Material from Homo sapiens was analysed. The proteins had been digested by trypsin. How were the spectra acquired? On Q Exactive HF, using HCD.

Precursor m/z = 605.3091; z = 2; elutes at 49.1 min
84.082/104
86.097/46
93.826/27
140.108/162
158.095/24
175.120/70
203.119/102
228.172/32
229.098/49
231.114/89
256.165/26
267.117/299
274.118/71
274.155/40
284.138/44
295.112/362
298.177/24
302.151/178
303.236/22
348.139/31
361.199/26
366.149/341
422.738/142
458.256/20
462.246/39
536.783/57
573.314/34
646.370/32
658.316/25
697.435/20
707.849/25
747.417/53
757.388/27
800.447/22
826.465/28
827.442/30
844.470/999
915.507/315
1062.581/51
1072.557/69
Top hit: M[+15.9949]FAPTK[+56.0262]TWR
Probability: 90%
Modifications: oxidation on M1 and propionylation on K6
Precursor mass error: +2.0 ppm
Bond coverage: 8 of 8
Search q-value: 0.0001
Species: Homo sapiens
Assignments: 175.120 [y1] | 361.199 [y2] | 462.246 [y3] | 646.370 [y4] | 747.417 [y5] | 844.470 [y6] | 422.738 [y6++] | 915.507 [y7] | 458.256 [y7++] | 1062.581 [y8] | 295.112 [b2] | 366.149 [b3] | 158.095 [y1-NH3] | 826.465 [y6-H2O] | 827.442 [y6-NH3] | 231.114 [b2-CH4SO] | 302.151 [b3-CH4SO] | 348.139 [b3-H2O] | 267.117 [a2] | 573.314 [precursor-CH4SO++]